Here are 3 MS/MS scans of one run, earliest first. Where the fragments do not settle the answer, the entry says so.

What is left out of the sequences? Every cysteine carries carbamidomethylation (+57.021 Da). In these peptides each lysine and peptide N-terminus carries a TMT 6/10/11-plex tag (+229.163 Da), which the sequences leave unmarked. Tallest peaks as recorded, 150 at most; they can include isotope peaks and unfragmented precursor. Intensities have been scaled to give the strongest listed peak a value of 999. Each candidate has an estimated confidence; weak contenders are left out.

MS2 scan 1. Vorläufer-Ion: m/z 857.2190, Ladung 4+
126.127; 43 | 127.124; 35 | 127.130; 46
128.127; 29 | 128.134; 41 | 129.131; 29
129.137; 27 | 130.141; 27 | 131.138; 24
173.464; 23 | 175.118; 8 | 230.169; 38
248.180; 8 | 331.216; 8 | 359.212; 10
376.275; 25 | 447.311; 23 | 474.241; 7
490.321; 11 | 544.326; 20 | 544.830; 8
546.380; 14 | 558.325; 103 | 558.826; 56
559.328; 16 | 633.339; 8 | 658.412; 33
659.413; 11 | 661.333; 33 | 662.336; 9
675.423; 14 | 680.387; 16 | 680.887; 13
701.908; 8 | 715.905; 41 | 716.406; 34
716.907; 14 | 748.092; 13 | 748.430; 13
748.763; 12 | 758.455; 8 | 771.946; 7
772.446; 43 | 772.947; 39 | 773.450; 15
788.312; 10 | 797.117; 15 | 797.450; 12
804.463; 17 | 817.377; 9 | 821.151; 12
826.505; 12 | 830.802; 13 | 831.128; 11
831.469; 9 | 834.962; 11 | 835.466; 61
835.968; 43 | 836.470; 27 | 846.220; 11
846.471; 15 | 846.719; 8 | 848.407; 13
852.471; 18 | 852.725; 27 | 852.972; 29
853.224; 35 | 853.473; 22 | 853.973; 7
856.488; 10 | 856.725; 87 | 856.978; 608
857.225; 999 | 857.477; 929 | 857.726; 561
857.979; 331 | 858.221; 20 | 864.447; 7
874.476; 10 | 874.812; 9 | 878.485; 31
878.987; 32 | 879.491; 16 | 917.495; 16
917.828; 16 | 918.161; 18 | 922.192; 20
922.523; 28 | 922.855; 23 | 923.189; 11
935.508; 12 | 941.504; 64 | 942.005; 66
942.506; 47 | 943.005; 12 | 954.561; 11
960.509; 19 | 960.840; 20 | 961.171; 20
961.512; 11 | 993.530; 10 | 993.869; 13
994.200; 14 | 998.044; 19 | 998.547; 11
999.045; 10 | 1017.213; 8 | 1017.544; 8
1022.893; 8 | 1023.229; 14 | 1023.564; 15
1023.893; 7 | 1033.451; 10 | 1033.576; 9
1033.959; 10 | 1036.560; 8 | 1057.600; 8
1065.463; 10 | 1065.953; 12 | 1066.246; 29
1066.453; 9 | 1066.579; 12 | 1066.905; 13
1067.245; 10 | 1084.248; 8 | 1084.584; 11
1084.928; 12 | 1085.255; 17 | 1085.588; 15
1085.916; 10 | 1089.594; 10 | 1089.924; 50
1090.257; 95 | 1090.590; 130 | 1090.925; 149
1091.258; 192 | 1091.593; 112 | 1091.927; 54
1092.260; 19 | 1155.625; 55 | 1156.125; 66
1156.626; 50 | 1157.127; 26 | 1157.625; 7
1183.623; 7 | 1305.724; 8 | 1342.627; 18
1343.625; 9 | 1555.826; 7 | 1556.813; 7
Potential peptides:
#1 ESSQPKPFAIPDKEFTMEEVAK selected as M+1 | 90%
Intensity explained: 74%
Measured neutral mass: 3424.847 Da (M+1 peak)
Order not fixed by the main ion series: S2-Q4, P5-K6, P7-F8, P11-D12, K13-E14
Identified fragments: 126.13 tag reporter, 127.12 tag reporter, 127.13 tag reporter, 128.13 tag reporter, 128.13 tag reporter, 129.13 tag reporter, 129.14 tag reporter, 130.14 tag reporter, 131.14 tag reporter, 230.17 tag ion, 331.22 a1+, 359.21 b1+, 376.28 y1+, 447.31 y2+, 546.38 y3+, 558.33 b6++, 558.83 b6++ M+1, 559.33 b6++ M+2, 633.34 a4+, 661.33 b4+, 662.34 b4+ M+1, 675.42 y4+, 680.39 b8++, 680.89 b8++ M+1, 715.91 b9++, 716.41 b9++ M+1, 716.91 b9++ M+2, 748.09 b14+++, 748.43 b14+++ M+1, 748.76 b14+++ M+2, 772.45 b10++, 772.95 b10++ M+1, 773.45 b10++ M+2, 797.12 b15+++, 797.45 b15+++ M+1, 804.46 y5+, 830.80 b16+++, 835.47 y10++, 835.97 y10++ M+1, 836.47 y10++ M+2, 852.47 precursor-H2O++++, 852.73 precursor-NH3++++, 852.97 precursor-NH3++++ M+1, 853.22 precursor-NH3++++ M+2, 853.47 precursor-NH3++++ M+3, 856.98 precursor++++, 857.23 precursor++++ M+1, 857.48 precursor++++ M+2, 857.73 precursor++++ M+3, 874.48 b17+++, 874.81 b17+++ M+1, 878.49 b12++, 878.99 b12++ M+1, 879.49 b12++ M+2, 917.50 b18+++, 917.83 b18+++ M+1, 918.16 b18+++ M+2, 922.19 y18+++, 922.52 y18+++ M+1, 922.86 y18+++ M+2, 923.19 y18+++ M+3, 935.51 y6+, 941.50 y12++, 942.01 y12++ M+1, 942.51 y12++ M+2, 943.01 y12++ M+3, 960.51 b19+++, 960.84 b19+++ M+1, 961.17 b19+++ M+2, 961.51 b19+++ M+3, 993.53 b20+++, 993.87 b20+++ M+1, 994.20 b20+++ M+2, 998.04 y13++, 998.55 y13++ M+1, 999.05 y13++ M+2, 1017.21 b21+++, 1017.54 b21+++ M+1, 1022.89 y21+++, 1023.23 y21+++ M+1, 1023.56 y21+++ M+2, 1023.89 y21+++ M+3, 1033.58 y14++, 1036.56 y7+, 1155.63 y16++, 1156.13 y16++ M+1, 1156.63 y16++ M+2, 1157.13 y16++ M+3, 1183.62 y8+

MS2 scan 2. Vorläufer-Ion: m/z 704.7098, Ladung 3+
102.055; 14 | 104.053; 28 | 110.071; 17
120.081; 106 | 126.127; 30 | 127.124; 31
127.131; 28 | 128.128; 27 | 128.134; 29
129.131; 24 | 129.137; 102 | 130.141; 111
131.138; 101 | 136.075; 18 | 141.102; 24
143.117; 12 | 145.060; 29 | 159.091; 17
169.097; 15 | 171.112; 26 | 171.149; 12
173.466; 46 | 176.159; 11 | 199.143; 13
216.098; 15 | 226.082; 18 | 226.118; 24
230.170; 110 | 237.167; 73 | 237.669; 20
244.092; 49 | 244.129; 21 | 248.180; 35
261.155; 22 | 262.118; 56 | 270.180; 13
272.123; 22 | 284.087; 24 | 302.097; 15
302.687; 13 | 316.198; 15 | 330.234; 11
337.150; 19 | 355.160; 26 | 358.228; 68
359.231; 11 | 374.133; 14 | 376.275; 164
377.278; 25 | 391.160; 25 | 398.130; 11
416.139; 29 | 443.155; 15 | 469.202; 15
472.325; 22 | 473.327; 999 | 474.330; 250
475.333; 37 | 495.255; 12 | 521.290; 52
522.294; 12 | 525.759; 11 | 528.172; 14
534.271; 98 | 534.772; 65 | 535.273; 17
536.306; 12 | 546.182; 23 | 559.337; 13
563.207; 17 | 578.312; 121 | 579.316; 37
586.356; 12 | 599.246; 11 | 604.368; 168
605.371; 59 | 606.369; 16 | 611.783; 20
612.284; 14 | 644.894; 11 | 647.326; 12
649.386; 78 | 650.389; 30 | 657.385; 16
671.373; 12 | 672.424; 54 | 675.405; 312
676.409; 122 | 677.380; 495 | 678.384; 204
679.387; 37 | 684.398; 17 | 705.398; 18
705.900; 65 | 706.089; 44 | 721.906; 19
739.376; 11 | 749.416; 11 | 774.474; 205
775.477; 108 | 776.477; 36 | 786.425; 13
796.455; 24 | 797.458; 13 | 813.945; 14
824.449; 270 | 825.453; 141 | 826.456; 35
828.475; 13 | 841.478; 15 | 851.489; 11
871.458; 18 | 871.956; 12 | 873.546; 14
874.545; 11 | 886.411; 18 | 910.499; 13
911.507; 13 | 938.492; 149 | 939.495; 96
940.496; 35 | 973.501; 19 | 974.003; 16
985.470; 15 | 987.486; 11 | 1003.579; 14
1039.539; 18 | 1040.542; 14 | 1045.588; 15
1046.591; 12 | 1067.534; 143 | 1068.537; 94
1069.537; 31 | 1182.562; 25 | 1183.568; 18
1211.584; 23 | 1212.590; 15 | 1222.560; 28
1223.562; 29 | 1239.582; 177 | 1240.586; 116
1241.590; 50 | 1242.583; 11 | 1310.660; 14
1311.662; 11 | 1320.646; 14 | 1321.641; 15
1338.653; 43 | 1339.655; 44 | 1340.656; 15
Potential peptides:
#1 QYGVFNEN[+0.9840]GVVAMPK | 99%
Precursor error: -2.4 ppm
Intensity explained: 85%
Measured neutral mass: 2111.108 Da
Order not fixed by the main ion series: none
Identified fragments: 102.06 imm(E), 104.05 imm(M), 120.08 imm(F), 126.13 tag reporter, 127.12 tag reporter, 127.13 tag reporter, 128.13 tag reporter, 128.13 tag reporter, 129.13 tag reporter, 129.14 tag reporter, 130.14 tag reporter, 131.14 tag reporter, 136.08 imm(Y), 143.12 int VA-CO, 171.11 int VA, 171.15 int VV-CO, 199.14 int VV, 216.10 int NE-CO, 226.08 int NE-H2O, 230.17 tag ion, 237.17 y2++, 237.67 y2++ M+1, 244.09 int NE, 262.12 int FN, 270.18 int VVA, 272.12 int N[+0.9840]GV, 284.09 int EN[+0.9840]G-H2O, 302.10 int EN[+0.9840]G, 302.69 y3++, 330.23 a1+, 358.23 b1+, 359.23 b1+ M+1, 376.28 y1+, 377.28 y1+ M+1, 391.16 int FNE, 416.14 int NEN[+0.9840]G, 473.33 y2+, 474.33 y2+ M+1, 475.33 y2+ M+2, 521.29 b2+, 522.29 b2+ M+1, 578.31 b3+, 579.32 b3+ M+1, 586.36 y3-H2O+, 604.37 y3+, 605.37 y3+ M+1, 606.37 y3+ M+2, 649.39 a4+, 650.39 a4+ M+1, 675.41 y4+, 676.41 y4+ M+1, 677.38 b4+, 678.38 b4+ M+1, 679.39 b4+ M+2, 774.47 y5+, 775.48 y5+ M+1, 776.48 y5+ M+2, 796.46 a5+, 797.46 a5+ M+1, 824.45 b5+, 825.45 b5+ M+1, 826.46 b5+ M+2, 873.55 y6+, 874.55 y6+ M+1, 910.50 a6+, 911.51 a6+ M+1, 938.49 b6+, 939.50 b6+ M+1, 940.50 b6+ M+2, 1039.54 a7+, 1040.54 a7+ M+1, 1045.59 y8+, 1046.59 y8+ M+1, 1067.53 b7+, 1068.54 b7+ M+1, 1069.54 b7+ M+2, 1182.56 b8+, 1183.57 b8+ M+1, 1211.58 a9+, 1212.59 a9+ M+1, 1222.56 b9-NH3+, 1223.56 b9-NH3+ M+1, 1239.58 b9+, 1240.59 b9+ M+1, 1241.59 b9+ M+2, 1242.58 b9+ M+3, 1310.66 a10+, 1311.66 a10+ M+1, 1320.65 b10-H2O+, 1321.64 b10-H2O+ M+1, 1338.65 b10+, 1339.66 b10+ M+1, 1340.66 b10+ M+2

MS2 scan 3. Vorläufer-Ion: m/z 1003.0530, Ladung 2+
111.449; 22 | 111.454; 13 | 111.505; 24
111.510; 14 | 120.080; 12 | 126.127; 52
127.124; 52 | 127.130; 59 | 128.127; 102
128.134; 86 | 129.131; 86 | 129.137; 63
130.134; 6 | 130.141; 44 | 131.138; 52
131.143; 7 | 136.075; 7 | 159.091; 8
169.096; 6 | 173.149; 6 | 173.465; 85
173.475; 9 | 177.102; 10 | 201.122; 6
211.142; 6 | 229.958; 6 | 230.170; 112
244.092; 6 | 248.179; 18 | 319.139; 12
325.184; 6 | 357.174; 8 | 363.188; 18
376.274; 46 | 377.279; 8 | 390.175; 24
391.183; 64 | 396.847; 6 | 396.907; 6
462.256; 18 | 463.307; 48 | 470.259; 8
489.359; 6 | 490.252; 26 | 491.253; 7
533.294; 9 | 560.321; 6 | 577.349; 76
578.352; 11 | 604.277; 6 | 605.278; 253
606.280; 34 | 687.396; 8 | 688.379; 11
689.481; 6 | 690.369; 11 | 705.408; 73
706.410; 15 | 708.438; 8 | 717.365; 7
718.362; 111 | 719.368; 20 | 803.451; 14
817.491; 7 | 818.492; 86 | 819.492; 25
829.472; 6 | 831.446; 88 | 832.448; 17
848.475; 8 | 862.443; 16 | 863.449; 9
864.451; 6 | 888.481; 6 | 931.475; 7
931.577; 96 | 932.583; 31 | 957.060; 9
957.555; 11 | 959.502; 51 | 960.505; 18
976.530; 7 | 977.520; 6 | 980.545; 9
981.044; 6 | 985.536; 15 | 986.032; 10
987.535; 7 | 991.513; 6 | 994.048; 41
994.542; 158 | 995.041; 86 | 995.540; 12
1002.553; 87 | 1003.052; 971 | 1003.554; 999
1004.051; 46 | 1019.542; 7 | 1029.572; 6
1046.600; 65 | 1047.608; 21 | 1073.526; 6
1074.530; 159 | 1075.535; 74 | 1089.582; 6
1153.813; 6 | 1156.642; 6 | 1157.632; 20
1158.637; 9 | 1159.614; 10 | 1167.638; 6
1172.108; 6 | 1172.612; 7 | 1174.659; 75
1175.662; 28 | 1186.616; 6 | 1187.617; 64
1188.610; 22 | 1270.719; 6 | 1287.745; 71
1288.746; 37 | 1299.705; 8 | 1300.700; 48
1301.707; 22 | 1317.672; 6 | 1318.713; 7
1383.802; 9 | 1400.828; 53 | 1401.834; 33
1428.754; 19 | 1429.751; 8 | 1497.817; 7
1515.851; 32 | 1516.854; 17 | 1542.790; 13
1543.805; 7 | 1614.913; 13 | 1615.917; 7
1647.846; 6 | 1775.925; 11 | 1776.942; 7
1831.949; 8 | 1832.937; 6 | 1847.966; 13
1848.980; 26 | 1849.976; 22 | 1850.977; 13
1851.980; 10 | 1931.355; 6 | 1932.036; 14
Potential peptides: unknown
Measured neutral mass: 2004.091 Da

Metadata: Material from Thermochaetoides thermophila was analysed. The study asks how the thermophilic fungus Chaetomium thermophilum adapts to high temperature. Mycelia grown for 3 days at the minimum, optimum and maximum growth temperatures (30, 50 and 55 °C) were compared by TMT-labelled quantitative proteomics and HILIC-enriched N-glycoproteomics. The sample: strain: CGMCC 3.17990; material: mycelium; medium: CCM medium; time: 3 days growth; temperature: 30, 50 and 55 °C mixed in one TMT set; fraction: 3. Cleaved with trypsin. How were the spectra acquired? On Q Exactive Plus, using HCD.